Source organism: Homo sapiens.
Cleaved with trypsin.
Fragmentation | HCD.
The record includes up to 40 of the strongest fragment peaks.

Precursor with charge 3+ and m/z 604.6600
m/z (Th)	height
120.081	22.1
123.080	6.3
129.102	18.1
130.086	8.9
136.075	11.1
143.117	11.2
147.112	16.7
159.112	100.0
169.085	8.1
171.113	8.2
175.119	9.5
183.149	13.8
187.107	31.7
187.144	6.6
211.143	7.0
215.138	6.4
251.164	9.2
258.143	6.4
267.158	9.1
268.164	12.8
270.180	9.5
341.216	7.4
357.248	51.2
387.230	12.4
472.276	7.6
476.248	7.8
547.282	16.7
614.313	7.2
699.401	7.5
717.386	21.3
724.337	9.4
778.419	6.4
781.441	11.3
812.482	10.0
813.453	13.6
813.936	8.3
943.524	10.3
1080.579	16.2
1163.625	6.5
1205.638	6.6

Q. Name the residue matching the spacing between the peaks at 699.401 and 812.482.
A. That is a gap of 113.081, so it matches leucine or isoleucine (L/I) (residue mass 113.084).

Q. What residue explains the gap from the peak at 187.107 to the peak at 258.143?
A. The interval measures 71.036 and matches alanine (A), residue mass 71.037.

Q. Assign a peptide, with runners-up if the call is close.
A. SVATLLM[Oxidation]HMLQVDPLK
Estimated probability: 0.99

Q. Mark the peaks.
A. y1-H2O (129.10) | y1-NH3 (130.09) | internal VA-CO (143.12) | y1 (147.11) | a2 (159.11) | internal VA (171.11) | internal PL-CO (183.15) | b2 (187.11) | internal TL-CO (187.14) | internal PL (211.14) | internal TL (215.14) | b3 (258.14) | internal LQV (341.22) | y3 (357.25) | b5 (472.28) | y10²⁺ (614.31) | y6 (699.40) | y7 (812.48) | y8 (943.52) | y9 (1080.58) | y10-CH4SO (1163.63)

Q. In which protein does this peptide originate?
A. 5'-AMP-activated protein kinase catalytic subunit alpha-2 (PRKAA2, P54646), residues 240 to 255.

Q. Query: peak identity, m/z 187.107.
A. m/z 187.107 is labelled b2, which refers to the first 2 residues (SV), charge 1+.